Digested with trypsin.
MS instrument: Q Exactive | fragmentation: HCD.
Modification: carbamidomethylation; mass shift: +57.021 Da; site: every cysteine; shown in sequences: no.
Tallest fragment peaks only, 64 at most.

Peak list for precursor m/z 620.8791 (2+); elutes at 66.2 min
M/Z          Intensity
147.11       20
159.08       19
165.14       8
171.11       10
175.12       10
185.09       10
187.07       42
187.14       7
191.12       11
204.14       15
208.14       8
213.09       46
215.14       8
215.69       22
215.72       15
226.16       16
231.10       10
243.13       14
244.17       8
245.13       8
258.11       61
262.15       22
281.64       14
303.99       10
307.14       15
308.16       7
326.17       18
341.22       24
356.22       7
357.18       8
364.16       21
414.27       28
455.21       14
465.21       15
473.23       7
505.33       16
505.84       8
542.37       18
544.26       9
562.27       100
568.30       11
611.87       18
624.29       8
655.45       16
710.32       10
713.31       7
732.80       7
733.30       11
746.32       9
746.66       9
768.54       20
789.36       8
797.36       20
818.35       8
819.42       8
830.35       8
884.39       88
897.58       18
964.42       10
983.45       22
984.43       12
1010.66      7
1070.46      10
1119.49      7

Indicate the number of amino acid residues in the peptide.
11 residues in total.

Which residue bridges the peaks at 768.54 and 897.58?
gap=129.04; residue=glutamate (E); residue mass=129.04

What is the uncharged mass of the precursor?
Mass (neutral) 1239.744 Da, computed as (m/z − 1.00728) × 2.

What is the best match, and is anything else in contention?
1. ETLELLKPIGK (99%)

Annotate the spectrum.
147.11: y1
204.14: y2
213.09: b2-H2O
231.10: b2
326.17: b3-H2O
356.22: internal-LEL
414.27: y4
455.21: b4-H2O
473.23: b4
505.84: y9(2+)
542.37: y5
568.30: b5-H2O
611.87: prec-H2O(2+)
655.45: y6
768.54: y7
897.58: y8
1010.66: y9

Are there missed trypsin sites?
There are none.